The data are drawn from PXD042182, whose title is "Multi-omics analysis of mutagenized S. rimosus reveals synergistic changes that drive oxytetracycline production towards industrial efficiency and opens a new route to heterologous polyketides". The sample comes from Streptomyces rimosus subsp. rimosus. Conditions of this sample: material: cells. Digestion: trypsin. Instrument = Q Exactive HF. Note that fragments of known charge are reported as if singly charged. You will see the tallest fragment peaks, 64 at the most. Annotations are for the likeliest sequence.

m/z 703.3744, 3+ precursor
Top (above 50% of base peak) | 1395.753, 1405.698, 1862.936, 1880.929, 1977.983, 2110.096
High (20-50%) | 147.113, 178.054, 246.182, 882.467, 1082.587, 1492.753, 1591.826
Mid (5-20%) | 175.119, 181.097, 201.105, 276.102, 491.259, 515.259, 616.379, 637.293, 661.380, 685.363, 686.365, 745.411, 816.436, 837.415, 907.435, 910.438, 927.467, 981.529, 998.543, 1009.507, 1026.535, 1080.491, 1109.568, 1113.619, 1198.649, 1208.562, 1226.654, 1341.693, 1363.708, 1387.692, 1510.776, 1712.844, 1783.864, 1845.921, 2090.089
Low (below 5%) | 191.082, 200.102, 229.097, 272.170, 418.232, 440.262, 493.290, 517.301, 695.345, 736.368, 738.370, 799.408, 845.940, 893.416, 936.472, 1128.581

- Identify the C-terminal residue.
  The residue is lysine (K).

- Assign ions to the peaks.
  147.113 → y1 +K
246.182 → y2 +V
418.232 → y4 +GD
517.301 → y5 +V
745.411 → y7 +EV
882.467 → y8 +H
981.529 → y9 +V
1082.587 → y10 +T
515.259 → b4
685.363 → b6 +VA
799.408 → b7 +N
927.467 → b8 +Q
1026.535 → b9 +V
1226.654 → b11 +TV
1363.708 → b12 +H
1492.753 → b13 +E
1591.826 → b14 +V
845.940 → b15++ +V
1862.936 → b17 +GD
201.105 → y4-NH3++
910.438 → b8-NH3
1009.507 → b9-NH3
1109.568 → b10-H2O
738.370 → b13-NH3++
1845.921 → b17-NH3
998.543 → a9
1198.649 → a11

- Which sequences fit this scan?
  RDKDVANQVTVHEVVGDVK (99%)

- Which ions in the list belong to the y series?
  y1, y2, y4, y5, y7, y8, y9 and y10.